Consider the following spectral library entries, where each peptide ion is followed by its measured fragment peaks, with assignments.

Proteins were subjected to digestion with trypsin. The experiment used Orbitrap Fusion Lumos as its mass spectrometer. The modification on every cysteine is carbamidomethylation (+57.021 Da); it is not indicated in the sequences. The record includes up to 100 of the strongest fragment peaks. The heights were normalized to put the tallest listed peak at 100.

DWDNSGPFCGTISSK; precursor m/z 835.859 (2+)
127.086 2 int GP-28
129.102 9 y1-18
130.065 25
130.086 5 y1-17
132.081 14
133.042 2 imm. C(cam)
143.045 20
147.113 14 y1
155.082 2 int GP
158.084 3
159.091 16 imm. W
169.076 5
170.060 3
185.056 8
187.086 15
202.082 9 int NS
212.067 2
216.134 5 y2-18
217.134 6 int PF-28
218.059 2 int CG
224.103 2
230.077 7 int DN
234.144 19 y2
239.081 3
245.128 3 int PF
256.107 7
274.118 100 a2
284.103 22 b2-18
285.087 5
299.099 5 int DNS-18
300.081 9
301.096 6 int CGT-18
302.113 49 b2
317.108 8 int DNS
318.178 5
319.106 7 int CGT
321.176 54 y3
339.094 4
356.119 2
357.109 3
360.157 3
371.171 3
399.126 6 b3-18
405.158 6 int PFC
414.181 3
417.139 16 b3
434.193 2
434.259 21 y4
459.152 2
462.178 4 int GPFC
486.167 5
501.207 2
519.212 2
531.188 6 b4
535.310 9 y5
545.216 11
563.231 4 int PFCGT
574.318 2 y6-18
583.186 2
588.223 2
592.331 40 y6
600.212 2 b5-18
601.209 4
602.238 8
618.213 6 b5
620.246 3
640.204 2
658.196 2
658.311 5
670.330 2
675.239 2 b6
676.311 4 int PFCGTI
689.264 3
690.282 2
705.341 2
715.320 8
734.343 3 y7-18
735.344 4
752.359 43 y7
786.294 3
802.347 7
804.317 2
889.400 2
899.431 12 y8
902.324 4 b8-17
919.331 2
978.466 3 y9-18
979.481 2
996.481 68 y9
1035.487 6 y10-18
1053.501 68 y10
1122.523 2 y11-18
1140.531 31 y11
1237.556 9 y12-17
1254.580 19 y12
1334.572 3
1351.578 8 y13-18
1353.572 4
1369.602 17 y13
1566.662 5
Posterior probability: 99%

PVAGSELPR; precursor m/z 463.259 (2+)
169.133 57 a2
175.119 2 y1
197.128 17 b2
255.145 9 y2-17
268.165 4 b3
272.171 4 y2
327.129 1
345.139 1 int AGSE
368.228 1 y3-17
385.255 7 y3
387.195 1
430.228 1
458.224 1
514.298 2 y4
601.328 4 y5
656.371 1
658.350 22 y6
711.377 2 y7-18
712.367 1 y7-17
729.387 100 y7
828.455 31 y8
838.441 1
925.507 3 parent
Posterior probability: 99%

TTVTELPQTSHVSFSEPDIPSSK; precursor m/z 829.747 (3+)
110.071 4 imm. H
112.076 2
129.102 4 y1-18
130.086 16 y1-17
136.075 2
141.066 2
147.112 3 y1
157.097 8
159.076 2
167.081 3
169.097 2
173.128 8 int TV-28
175.107 18 a2
183.112 7 int TV-18
185.092 30 b2-18
201.123 8 int TV
203.102 25 b2
207.112 2
213.087 8 int PD
215.138 2
216.134 4 y2-18
226.118 8 int PQ
231.097 11 int TE
234.145 10 y2
239.139 2
254.113 4 int PSS-18
272.125 4 int PSS
284.160 24 b3-18
298.176 3 int IPS
302.168 5 b3
309.156 2 int PQT-18
312.155 10 int VTE-18
321.177 6 y3
324.167 2 int SHV
326.171 3 int PDI
327.164 5 int PQT
330.163 8 int VTE
344.182 4 int TEL
367.197 2
382.207 2
385.210 4 b4-18
389.129 2
397.169 5
400.218 11 y4-18
403.220 3 b4
413.201 3 int DIPS
414.199 3 int PQTS
418.229 100 y4
425.215 2 int TSHV
431.219 2
488.200 2
496.237 6
510.255 2 int PDIPS
513.302 2 y5-18
514.250 4 b5-18
523.259 2
531.312 23 y5
533.247 4
542.246 2
551.258 10 int PQTSH
609.320 2
622.327 3
627.337 2 b6-18
646.335 2 y6
650.323 13 int PQTSHV
719.347 2
737.354 3
743.393 30 y7
763.411 2
866.414 2
872.430 3 y8
884.418 3
894.433 2
899.379 2
904.426 2
921.751 2
959.476 4 y9
960.453 3
971.451 2
993.494 6
1043.507 3
1082.480 5
1100.499 13
1106.524 3 y10
1193.573 12 y11
1194.554 8
1292.626 8 y12
1294.582 2
1312.583 20
1314.573 3
1407.647 2
1425.656 20
1427.635 2
1429.675 7 y13
1516.731 3 y14
1824.860 4 b17-17
1842.883 50 y17
1955.951 11 y18
2186.053 11 y20
2285.122 5 y21
Posterior probability: 99%

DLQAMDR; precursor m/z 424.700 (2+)
101.071 11 imm. Q
104.053 5 imm. M
110.071 3
112.086 2 imm. R-17
115.086 1
116.016 1
116.070 3
119.081 2
120.081 10
127.050 2
129.102 1
131.081 4
133.043 4
138.091 2
140.082 1
141.102 5
143.081 5
144.102 1
145.061 1
147.112 1
154.097 1
155.081 4
156.076 1
156.101 4
158.055 2
158.092 4 y1-17
159.076 10
161.092 22
166.086 51
169.097 1
170.092 2
171.076 65
172.107 1 int QA-28
175.090 2
175.119 33 y1
182.092 1
183.075 1
183.113 7
184.096 2
189.086 21
191.117 5
197.092 5
198.087 7
200.102 2 int QA
201.123 100 a2
211.096 1
214.119 1
219.111 1
224.103 1
228.134 1
229.117 9 b2
232.110 2
235.091 1
237.123 60
242.113 58
246.145 2
247.074 3 int MD
255.144 5
256.147 5
260.124 5
263.084 2
273.119 7 y2-17
280.110 4
290.145 10 y2
306.144 2
308.104 2
312.176 2
314.117 2
324.154 5
357.178 2 b3
363.166 6
374.214 1
391.146 1
404.159 3 y3-17
407.192 2
409.157 2
421.185 17 y3
428.155 2
428.216 1 b4
472.210 6
475.196 2 y4-17
489.236 2
492.222 46 y4
542.240 2
585.249 1
602.270 30 y5-18
603.253 35 y5-17
620.281 49 y5
702.311 3
743.348 6
Posterior probability: 99%